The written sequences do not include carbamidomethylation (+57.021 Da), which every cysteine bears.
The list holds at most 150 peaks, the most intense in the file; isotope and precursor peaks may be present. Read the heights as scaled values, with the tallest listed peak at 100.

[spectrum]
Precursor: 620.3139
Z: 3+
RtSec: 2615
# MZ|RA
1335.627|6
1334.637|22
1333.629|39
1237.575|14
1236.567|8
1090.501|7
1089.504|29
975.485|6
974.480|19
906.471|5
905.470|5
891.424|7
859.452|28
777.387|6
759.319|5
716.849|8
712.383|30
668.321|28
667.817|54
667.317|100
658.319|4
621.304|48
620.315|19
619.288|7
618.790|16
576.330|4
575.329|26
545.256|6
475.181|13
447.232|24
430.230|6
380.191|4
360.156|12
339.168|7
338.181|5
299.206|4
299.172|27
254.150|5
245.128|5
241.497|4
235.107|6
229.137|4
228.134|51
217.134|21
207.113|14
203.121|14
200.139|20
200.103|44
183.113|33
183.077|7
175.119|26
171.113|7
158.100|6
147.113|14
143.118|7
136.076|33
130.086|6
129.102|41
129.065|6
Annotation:
y(1) +R: 175.119
y(4) +NSA: 447.232
y(5) +K: 575.329
y(6) +H: 712.383
y(7) +F: 859.452
y(7)^2: 430.230
y(8) +D: 974.480
y(9) +D: 1089.504
y(9)^2: 545.256
y(10) +F: 1236.567
y(11) +P: 1333.629
y(11)^2: 667.317
y(12)^2 +V: 716.849
b(2) +GA: 129.065
b(3) +V: 228.134
b(4) +A: 299.172
y(11)-18^2: 658.319
a(3): 200.139
precursor^3: 620.315
internal-AV-28: 143.118
internal-AV: 171.113
internal-AQ: 200.103
internal-PF-28: 217.134
internal-PF: 245.128
internal-PFD: 360.156
internal-PFDD: 475.181
b(3) 13C: 229.137
y(5) 13C: 576.330
y(11)^2 13C: 667.817
y(11)^2 13C2: 668.321
y(8) 13C: 975.485
y(9) 13C: 1090.501
y(11) 13C: 1334.637
Candidate sequences:
#1 GAVAQVPFDDFHKNSAR	0.99
Elemental formula: C82H123N25O25; Theoretical neutral mass: 1857.9122 Da; Intensity explained: 69%; Bonds covered: 13 of 16; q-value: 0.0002; Order taken from the database: G1-A2, N14-A16

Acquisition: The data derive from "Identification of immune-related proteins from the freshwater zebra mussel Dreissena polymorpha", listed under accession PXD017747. Source species: Dreissena polymorpha. enzyme=trypsin. Spectra from Q Exactive HF.